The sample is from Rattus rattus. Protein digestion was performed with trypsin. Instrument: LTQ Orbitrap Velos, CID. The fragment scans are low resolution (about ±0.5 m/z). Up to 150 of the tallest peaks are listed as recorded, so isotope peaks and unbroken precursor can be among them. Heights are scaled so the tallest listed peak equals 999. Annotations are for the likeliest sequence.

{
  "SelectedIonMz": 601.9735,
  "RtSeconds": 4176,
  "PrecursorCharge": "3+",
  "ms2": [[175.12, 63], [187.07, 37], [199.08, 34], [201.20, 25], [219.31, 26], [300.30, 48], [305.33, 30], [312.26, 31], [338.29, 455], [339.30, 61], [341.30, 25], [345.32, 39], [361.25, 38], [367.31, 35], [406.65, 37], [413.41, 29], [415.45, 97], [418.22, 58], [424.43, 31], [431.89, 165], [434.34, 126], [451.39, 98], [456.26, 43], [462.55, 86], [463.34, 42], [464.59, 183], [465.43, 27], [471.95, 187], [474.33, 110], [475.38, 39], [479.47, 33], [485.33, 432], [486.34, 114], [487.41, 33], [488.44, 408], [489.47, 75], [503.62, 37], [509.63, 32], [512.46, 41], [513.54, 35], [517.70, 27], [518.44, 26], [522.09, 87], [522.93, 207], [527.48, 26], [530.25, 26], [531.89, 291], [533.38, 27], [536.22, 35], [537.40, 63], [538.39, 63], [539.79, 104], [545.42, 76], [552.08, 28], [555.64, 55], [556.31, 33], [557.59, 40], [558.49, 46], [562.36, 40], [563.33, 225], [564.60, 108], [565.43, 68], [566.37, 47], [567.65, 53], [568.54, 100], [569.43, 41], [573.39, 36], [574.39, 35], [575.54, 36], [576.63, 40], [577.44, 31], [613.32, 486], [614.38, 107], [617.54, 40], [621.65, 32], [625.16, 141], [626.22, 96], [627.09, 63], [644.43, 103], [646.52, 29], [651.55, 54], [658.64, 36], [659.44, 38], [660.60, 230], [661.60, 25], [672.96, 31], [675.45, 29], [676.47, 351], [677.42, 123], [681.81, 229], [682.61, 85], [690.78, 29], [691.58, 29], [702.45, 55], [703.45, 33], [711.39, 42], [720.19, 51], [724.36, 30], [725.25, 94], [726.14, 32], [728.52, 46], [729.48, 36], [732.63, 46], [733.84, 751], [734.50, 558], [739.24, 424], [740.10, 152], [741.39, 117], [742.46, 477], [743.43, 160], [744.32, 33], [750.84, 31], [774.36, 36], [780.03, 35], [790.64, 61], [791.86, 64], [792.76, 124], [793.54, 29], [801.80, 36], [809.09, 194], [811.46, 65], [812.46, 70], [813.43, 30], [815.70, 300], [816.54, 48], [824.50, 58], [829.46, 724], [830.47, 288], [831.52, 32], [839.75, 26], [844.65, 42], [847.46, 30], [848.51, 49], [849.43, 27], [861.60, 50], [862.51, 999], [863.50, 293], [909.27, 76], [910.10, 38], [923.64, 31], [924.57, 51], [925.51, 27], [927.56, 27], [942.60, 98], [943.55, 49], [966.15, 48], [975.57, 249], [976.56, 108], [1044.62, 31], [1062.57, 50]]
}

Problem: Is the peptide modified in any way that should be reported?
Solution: Yes: an iTRAQ 8-plex tag on the N-terminus.

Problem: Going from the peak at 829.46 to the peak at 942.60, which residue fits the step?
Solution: The step is 113.14; leucine or isoleucine (L/I) has residue mass 113.08 and matches it.

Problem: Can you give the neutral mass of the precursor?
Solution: Result 1802.899 Da; calc: (m/z − 1.00728) × 3.

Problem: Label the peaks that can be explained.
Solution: [(175.12, "y1 +R"), (338.29, "y2 +Y"), (485.33, "y3 +F"), (613.32, "y4 +Q"), (742.46, "y5 +E"), (829.46, "y6 +S"), (415.45, "y6^2+"), (942.60, "y7 +L"), (471.95, "y7^2+"), (434.34, "b1 +[iTRAQ8plex]-E"), (563.33, "b2 +E"), (676.47, "b3 +L"), (862.51, "b5 +GE"), (975.57, "b6 +L"), (488.44, "b6^2+"), (1062.57, "b7 +S"), (531.89, "b7^2+"), (660.60, "b9^2+ +EQ"), (733.84, "b10^2+ +F"), (815.70, "b11^2+ +Y"), (522.93, "b7-18^2+"), (486.34, "y3 isotope"), (614.38, "y4 isotope"), (677.42, "b3 isotope"), (743.43, "y5 isotope"), (830.47, "y6 isotope"), (863.50, "b5 isotope"), (943.55, "y7 isotope"), (976.56, "b6 isotope")]

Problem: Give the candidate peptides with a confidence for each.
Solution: [iTRAQ8plex]-EELGELSEQFYR [almost certain, 99%]

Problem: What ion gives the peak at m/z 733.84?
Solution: m/z 733.84 is due to b10^2+, that is, the first 10 residues (EELGELSEQF), charge 2+.